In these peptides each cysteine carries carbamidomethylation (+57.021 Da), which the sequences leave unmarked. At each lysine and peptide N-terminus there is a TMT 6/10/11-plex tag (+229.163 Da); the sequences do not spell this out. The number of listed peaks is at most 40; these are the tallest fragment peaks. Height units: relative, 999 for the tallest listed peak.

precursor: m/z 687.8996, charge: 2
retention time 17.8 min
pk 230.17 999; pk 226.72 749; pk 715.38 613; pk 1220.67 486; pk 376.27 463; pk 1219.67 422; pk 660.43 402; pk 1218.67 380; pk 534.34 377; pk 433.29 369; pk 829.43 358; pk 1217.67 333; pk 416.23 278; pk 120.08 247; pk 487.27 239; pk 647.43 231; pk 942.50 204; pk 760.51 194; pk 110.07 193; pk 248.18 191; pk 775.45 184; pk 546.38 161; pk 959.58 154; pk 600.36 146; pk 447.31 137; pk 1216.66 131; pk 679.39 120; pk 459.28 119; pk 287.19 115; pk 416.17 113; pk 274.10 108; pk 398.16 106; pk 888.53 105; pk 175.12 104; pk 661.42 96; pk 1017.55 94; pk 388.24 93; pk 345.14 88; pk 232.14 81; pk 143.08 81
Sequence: GEALDNIGK - near certain, 99%
PTMs: only the fixed ones | Elemental formula: C54[13C]8H105N13[15N]2O19 | Theoretical neutral mass: 1373.7920 Da | Residues whose order the peaks leave open: none
Matched peaks: intact tag 230.17, b5 715.38, y1 376.27, y4 660.43, y2 433.29, b6 829.43, b2 416.23, b3 487.27, b7 942.50, y5 775.45, y3 546.38, y7 959.58, b4 600.36, precursor-NH3^2+ 679.39, a3 459.28, b1 287.19, y6 888.53, y4 M+1 661.42

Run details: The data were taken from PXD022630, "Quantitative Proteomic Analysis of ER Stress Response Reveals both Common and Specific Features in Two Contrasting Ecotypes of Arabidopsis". The sample was obtained from Arabidopsis thaliana. Sample details: material: whole seedlings. Protein digestion was performed with trypsin. Instrument = Q Exactive; fragmentation = HCD.